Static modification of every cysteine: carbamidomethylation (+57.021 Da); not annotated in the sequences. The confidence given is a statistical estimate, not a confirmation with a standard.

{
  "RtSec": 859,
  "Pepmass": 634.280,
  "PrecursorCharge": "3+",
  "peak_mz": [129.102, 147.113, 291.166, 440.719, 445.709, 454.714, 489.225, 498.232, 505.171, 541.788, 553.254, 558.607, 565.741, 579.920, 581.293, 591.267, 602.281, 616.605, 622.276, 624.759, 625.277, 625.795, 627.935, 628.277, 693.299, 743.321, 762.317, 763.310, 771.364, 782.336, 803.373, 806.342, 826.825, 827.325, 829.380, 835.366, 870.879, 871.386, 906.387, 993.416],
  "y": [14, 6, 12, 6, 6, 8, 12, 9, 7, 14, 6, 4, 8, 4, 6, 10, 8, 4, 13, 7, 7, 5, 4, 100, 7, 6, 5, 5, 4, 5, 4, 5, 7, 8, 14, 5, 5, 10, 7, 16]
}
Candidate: ENGSKSPAHSYSSYDSGK
Estimated probability: 0.90
Matched intensity: 62%
Precursor neutral mass: 1899.818 Da
Assignments: 129.102 y1-H2O | 147.113 y1 | 291.166 y3 | 445.709 b9-H2O^2 | 454.714 b9^2 | 489.225 b10-H2O^2 | 498.232 b10^2 | 553.254 y16^3 | 565.741 y10^2 | 591.267 y17^3 | 628.277 parent-H2O^3 | 693.299 y13^2 | 743.321 y7 | 771.364 b8 | 829.380 y16^2 | 906.387 y8 | 993.416 y9

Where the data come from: Sample conditions: run type: standard. Fragmentation was done with HCD. No biological sample was used; the peptides were synthesised.